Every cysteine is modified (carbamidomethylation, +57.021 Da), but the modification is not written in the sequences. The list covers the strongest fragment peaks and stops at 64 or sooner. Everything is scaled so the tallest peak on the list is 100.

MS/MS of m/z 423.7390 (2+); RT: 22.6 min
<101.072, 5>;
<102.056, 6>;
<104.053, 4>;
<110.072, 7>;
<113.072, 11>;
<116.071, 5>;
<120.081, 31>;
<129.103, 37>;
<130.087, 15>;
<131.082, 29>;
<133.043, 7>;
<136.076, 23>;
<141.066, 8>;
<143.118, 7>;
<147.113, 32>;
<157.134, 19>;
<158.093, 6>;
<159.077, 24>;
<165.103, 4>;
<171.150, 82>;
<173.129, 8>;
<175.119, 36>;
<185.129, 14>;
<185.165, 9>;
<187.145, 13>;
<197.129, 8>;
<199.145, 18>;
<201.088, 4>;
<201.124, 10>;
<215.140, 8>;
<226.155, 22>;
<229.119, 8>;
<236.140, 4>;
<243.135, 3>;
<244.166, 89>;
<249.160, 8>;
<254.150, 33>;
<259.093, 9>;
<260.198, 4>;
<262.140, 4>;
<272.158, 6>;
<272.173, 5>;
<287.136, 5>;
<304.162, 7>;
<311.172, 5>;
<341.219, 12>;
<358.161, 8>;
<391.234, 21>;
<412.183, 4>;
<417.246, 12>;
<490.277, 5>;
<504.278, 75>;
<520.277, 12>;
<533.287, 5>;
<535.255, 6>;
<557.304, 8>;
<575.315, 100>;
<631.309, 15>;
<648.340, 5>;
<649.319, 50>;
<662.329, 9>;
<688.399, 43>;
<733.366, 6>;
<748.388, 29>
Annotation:
mz,ion
102.056,E immonium
131.082,a2
141.066,b2-H2O
157.134,internal LA-CO
158.093,y1-NH3
159.077,b2
173.129,internal SL-CO
175.119,y1
185.129,internal LA
187.145,internal TL-CO
197.129,internal TL-H2O
201.124,internal SL
215.140,internal TL
243.135,internal LE
244.166,a3
254.150,b3-H2O
272.158,b3
287.136,y2-NH3
304.162,y2
417.246,y3
504.278,y4
557.304,y5-H2O
575.315,y5
688.399,y6
Best match: GTLASLER
How sure: 0.99
Monoisotopic mass: 845.4607 Da
Bonds covered: 6 of 7
Precursor neutral mass: 845.463 Da
Residues whose order the peaks leave open: G1-T2

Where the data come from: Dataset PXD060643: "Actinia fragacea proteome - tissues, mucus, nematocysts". The sample material stems from Actinia fragacea. Sample details: extract: SDT buffer protein extract, trypsin digest. The peptides come from proteins digested with trypsin. Run on Q Exactive HF, fragmented with HCD.